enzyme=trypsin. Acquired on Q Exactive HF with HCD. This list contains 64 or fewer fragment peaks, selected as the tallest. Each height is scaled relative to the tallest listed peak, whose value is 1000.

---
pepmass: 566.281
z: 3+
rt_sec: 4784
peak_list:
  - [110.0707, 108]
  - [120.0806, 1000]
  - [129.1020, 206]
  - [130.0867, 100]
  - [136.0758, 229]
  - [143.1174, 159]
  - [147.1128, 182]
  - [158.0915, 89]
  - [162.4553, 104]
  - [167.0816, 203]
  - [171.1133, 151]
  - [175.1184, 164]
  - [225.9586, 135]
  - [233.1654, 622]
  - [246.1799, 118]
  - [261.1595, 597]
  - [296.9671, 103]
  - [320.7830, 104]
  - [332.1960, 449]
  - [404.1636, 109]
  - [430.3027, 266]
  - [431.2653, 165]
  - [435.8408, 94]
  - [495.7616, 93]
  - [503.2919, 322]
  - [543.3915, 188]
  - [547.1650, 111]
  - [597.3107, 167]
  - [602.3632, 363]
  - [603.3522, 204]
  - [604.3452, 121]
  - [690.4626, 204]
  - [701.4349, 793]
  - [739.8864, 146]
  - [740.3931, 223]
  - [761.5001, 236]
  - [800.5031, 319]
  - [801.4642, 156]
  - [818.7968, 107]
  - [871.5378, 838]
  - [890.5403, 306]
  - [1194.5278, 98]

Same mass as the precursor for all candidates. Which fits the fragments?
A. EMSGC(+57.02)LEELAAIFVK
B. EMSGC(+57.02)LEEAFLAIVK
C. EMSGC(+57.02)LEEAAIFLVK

Choice B, EMSGC(+57.02)LEEAFLAIVK.

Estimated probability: 99%
What each peak is: 120.08 -> imm. F, 129.10 -> y1-H2O, 130.09 -> y1-NH3, 147.11 -> y1, 246.18 -> y2, 430.30 -> y4, 543.39 -> y5, 547.17 -> b5-H2O, 690.46 -> y6, 761.50 -> y7, 890.54 -> y8